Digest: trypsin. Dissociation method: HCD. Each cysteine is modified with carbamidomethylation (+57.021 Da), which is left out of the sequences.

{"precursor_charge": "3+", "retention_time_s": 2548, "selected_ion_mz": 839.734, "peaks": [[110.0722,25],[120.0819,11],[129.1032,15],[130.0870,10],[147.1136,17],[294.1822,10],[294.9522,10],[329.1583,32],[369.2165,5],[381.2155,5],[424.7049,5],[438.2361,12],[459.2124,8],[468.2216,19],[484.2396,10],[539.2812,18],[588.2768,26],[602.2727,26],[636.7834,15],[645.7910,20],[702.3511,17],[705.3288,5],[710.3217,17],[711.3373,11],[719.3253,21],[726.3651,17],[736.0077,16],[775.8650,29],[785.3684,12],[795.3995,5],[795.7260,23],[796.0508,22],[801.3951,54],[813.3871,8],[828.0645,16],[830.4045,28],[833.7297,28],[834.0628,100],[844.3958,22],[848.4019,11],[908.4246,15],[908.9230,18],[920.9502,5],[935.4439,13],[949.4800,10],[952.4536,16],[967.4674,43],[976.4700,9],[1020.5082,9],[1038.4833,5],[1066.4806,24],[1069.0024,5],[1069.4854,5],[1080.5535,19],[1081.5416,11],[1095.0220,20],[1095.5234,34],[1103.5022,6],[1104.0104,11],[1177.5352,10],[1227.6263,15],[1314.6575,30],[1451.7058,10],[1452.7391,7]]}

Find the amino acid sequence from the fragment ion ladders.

The uncharged mass of the precursor at m/z 839.734 (3+) is 2516.180 Da.

With water plus a proton (19.018) as the starting point, the y ladder from the C-terminus reads:
y1 147.1136: +128.0958 = K
y2 294.1822: +147.0686 = F
y3 381.2155: +87.0333 = S
y4 438.2361: +57.0206 = G
y5 539.2812: +101.0451 = T
y6 702.3511: +163.0699 = Y
y7 830.4045: +128.0534 = Q
y8 967.4674: +137.0629 = H
y9 1080.5535: +113.0861 = L/I
y10 1227.6263: +147.0728 = F
y11 1314.6575: +87.0312 = S
y12 1451.7058: +137.0483 = H
What is left from the last y ion to MH+: 1065.48 = a stretch that the mass alone does not identify

b series, N-terminal end first, starting from the mass of a proton (1.007):
b ion 329.1583: +328.1510 = a stretch that the mass alone does not identify
b ion 711.3373: +382.1790 = a stretch that the mass alone does not identify
b ion 848.4019: +137.0646 = H
b ion 935.4439: +87.0420 = S
b ion 1066.4806: +131.0367 = M

Together the steps give [328.1510 Da][382.1790 Da]HSMHSFLHQYTGSFK, with each open stretch written as its mass. Mass does not tell L from I, so L stands for either.

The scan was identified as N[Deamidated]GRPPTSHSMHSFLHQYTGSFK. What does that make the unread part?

328.1510 = N[Deamidated]GR (calculated 328.150)
382.1790 = PPTS (calculated 382.185)
Its calculated mass is 2516.166 Da, and the precursor gives 2516.180.

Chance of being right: 99%
Peak labels:
834.0628  p-NH3(3+)
801.3951  y21(3+)
967.4674  y8
1095.5234  y19(2+) 13C
329.1583  b3
1314.6575  y11
775.8650  b14(2+)
830.4045  y7
833.7297  p-H2O(3+)
602.2727  b11(2+)
110.0722  imm(H)
1066.4806  b10
844.3958  b15(2+)
719.3253  b13(2+)
645.7910  b12(2+)
1095.0220  y19(2+)
468.2216  b9(2+)
1080.5535  y9
539.2812  y5
908.9230  b16(2+) 13C
726.3651  y12(2+)
710.3217  b13-H2O(2+)
702.3511  y6
147.1136  y1
129.1032  y1-H2O
636.7834  b12-H2O(2+)
1227.6263  y10
908.4246  b16(2+)
935.4439  b9
438.2361  y4
1104.0104  b20-NH3(2+)
848.4019  b8
120.0819  imm(F)
711.3373  b7
130.0870  y1-NH3
484.2396  y8(2+)
294.1822  y2
1451.7058  y12
1177.5352  b21-NH3(2+)
459.2124  b9-H2O(2+)
813.3871  y7-NH3
1103.5022  b20-H2O(2+)
424.7049  b8(2+)
1038.4833  a10
1069.0024  b19(2+)
381.2155  y3